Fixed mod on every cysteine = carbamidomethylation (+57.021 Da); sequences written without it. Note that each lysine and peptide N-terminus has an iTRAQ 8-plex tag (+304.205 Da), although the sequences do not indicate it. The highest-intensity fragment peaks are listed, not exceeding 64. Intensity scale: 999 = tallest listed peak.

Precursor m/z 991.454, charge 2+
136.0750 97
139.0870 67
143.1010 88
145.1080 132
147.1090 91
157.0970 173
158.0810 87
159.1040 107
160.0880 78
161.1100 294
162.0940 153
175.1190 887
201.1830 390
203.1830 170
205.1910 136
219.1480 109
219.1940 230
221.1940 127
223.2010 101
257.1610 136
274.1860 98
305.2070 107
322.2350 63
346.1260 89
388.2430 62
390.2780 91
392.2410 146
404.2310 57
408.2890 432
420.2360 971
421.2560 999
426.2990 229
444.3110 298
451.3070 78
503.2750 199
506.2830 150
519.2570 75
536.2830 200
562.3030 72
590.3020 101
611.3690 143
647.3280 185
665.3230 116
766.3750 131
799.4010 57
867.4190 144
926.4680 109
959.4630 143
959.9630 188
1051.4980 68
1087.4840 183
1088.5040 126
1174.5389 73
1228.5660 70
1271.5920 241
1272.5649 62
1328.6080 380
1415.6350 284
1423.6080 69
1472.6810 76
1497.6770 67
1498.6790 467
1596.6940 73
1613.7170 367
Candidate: DM[Oxidation]SGPSGYTTEDFVR (confident)
Mods: oxidation on M2 | Intensity explained: 55% | Source protein: Isocitrate dehydrogenase [NAD(+)] 1, mitochondrial (IDH1, B7G620) | Taxon: Phaeodactylum tricornutum | Neutral mass: 1980.893 Da
What each peak is:
| m/z | ion |
|---|---|
| 136.0750 | Y immonium |
| 175.1190 | y1 |
| 257.1610 | y2-NH3 |
| 274.1860 | y2 |
| 346.1260 | internal TED |
| 392.2410 | a1 |
| 404.2310 | y3-NH3 |
| 420.2360 | b1 |
| 421.2560 | y3 |
| 503.2750 | b2-CH4SO |
| 519.2570 | y4-NH3 |
| 536.2830 | y4 |
| 647.3280 | b4-CH4SO |
| 665.3230 | y5 |
| 766.3750 | y6 |
| 867.4190 | y7 |
| 959.4630 | prec-CH4SO++ |
| 959.9630 | prec-CH4SO++ isotope |
| 1051.4980 | b8-CH4SO |
| 1087.4840 | y9 |
| 1174.5389 | y10 |
| 1271.5920 | y11 |
| 1328.6080 | y12 |
| 1415.6350 | y13 |
| 1498.6790 | y14-CH4SO |

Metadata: Sample: Phaeodactylum tricornutum. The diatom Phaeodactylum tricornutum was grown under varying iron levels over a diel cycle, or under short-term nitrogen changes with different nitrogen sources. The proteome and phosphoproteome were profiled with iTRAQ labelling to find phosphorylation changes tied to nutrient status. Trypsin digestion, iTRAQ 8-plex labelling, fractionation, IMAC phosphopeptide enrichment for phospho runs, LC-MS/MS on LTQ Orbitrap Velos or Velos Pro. Conditions of this sample: material: cells. The protease here was trypsin. Note that the instrument was LTQ Orbitrap Velos.